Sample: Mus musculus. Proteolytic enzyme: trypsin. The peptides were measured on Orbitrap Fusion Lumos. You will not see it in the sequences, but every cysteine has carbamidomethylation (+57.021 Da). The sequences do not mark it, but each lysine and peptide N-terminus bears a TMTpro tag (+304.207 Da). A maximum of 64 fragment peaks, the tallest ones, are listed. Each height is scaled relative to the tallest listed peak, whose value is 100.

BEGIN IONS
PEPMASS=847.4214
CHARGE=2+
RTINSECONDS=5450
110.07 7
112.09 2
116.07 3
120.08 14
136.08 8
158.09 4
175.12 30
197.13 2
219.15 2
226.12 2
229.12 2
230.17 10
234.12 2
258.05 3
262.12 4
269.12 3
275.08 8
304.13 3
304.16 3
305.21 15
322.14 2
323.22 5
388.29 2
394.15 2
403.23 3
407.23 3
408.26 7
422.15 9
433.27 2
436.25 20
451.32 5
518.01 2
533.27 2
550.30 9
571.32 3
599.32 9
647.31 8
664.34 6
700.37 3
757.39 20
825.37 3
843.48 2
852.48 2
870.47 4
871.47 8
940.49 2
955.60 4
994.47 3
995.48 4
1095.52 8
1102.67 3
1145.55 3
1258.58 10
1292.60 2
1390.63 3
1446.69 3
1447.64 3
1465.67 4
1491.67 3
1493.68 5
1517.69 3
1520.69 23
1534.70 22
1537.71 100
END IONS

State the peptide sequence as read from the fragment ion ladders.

The precursor ion at m/z 847.4214 carries charge 2+, so its neutral mass is 1692.828 Da.

y ladder, starting at 19.018 for water plus a proton, read from the C-terminus:
y1 175.12: +156.10 = R
y2 304.16: +129.04 = E
y3 403.23: +99.07 = V
y4 550.30: +147.07 = F
y5 664.34: +114.04 = N
y 994.47: +330.13 = a stretch that the mass alone does not identify
y 1095.52: +101.05 = T
y 1258.58: +163.06 = Y
Beyond the last y ion, up to the whole peptide (MH+): 435.26 = M with the terminal +304.21

b series read N-terminus first; origin at a proton (1.007):
b1 436.25: +435.24 = M with the terminal +304.21
b2 599.32: +163.07 = Y
b3 700.37: +101.05 = T
b4 757.39: +57.02 = G
b5 870.47: +113.08 = L/I

Between the cleavages of b 870.47 and y 664.34, by the precursor mass: 160.03 = C(+57.02)

This spectrum was matched to MYTGLCNFVER, which has a computed mass of 1692.829 Da. The ladders do not distinguish L from I.

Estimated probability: 99%
Identified fragments:
175.12,y1
436.25,b1
757.39,b4
305.21,whole tag
120.08,imm(F)
1258.58,y10
599.32,b2
550.30,y4
422.15,internal-CNF
1095.52,y9
136.08,imm(Y)
647.31,y5-NH3
408.26,a1
664.34,y5
158.09,y1-NH3
995.48,y8+i
870.47,b5
994.47,y8
403.23,y3
700.37,b3
304.16,y2
304.13,internal-YTG-H2O
571.32,a2
112.09,imm(R-NH3)
322.14,internal-YTG
533.27,y4-NH3